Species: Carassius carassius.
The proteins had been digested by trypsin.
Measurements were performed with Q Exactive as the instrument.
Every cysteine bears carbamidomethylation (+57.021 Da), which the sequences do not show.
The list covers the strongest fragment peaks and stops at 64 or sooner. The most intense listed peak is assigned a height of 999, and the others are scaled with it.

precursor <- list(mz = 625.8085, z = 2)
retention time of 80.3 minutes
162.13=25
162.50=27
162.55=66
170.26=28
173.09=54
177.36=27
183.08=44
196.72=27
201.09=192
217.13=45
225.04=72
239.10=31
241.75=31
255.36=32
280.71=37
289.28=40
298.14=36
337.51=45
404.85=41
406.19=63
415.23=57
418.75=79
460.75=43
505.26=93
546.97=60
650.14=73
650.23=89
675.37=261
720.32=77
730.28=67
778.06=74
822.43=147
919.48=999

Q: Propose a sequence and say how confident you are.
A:
  EAMPFAVVGSDK | almost certain, 99%

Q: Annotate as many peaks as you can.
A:
mz,ion
919.48,y9+
675.37,y7+
201.09,b2+
822.43,y8+
505.26,y5+
406.19,y4+
415.23,PFAV internal
173.09,a2+
183.08,b2-H2O+